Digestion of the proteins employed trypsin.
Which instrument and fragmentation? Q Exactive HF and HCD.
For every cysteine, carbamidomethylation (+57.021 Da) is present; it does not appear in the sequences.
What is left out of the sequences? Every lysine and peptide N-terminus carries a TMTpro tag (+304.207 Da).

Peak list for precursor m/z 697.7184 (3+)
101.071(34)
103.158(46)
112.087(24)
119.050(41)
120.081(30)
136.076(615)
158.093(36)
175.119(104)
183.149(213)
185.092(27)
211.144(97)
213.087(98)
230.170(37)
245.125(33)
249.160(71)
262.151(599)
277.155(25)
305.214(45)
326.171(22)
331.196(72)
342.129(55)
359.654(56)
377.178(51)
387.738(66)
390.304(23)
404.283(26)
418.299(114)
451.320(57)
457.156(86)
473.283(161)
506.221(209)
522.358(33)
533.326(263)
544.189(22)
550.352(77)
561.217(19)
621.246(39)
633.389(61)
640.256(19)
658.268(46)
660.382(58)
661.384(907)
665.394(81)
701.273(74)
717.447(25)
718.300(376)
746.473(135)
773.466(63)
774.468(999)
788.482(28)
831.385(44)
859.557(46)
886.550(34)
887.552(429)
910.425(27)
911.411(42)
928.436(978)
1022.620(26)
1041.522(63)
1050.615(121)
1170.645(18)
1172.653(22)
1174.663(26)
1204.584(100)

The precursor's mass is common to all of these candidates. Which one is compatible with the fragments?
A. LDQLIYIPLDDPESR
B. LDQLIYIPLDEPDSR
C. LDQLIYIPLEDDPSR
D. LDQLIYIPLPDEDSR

D.

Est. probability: 99%
Fragment ions:
175.119 → y1 +R
262.151 → y2 +S
377.178 → y3 +D
506.221 → y4 +E
621.246 → y5 +D
718.300 → y6 +P
359.654 → y6(2+)
831.385 → y7 +L
928.436 → y8 +P
1041.522 → y9 +I
1204.584 → y10 +Y
418.299 → b1 +L
533.326 → b2 +D
661.384 → b3 +Q
774.468 → b4 +L
887.552 → b5 +I
1050.615 → b6 +Y
158.093 → y1-17
245.125 → y2-17
701.273 → y6-17
910.425 → y8-18
911.411 → y8-17
390.304 → a1
633.389 → a3
746.473 → a4
859.557 → a5
1022.620 → a6
183.149 → int(IP-28)
185.092 → int(PD-28)
211.144 → int(IP)
213.087 → int(PD)
249.160 → int(IY-28)
277.155 → int(IY)
326.171 → int(LPD)
342.129 → int(PDE)
457.156 → int(PDED)
544.189 → int(PDEDS)
101.071 → immonium Q
112.087 → immonium R-17
136.076 → immonium Y
305.214 → tag ion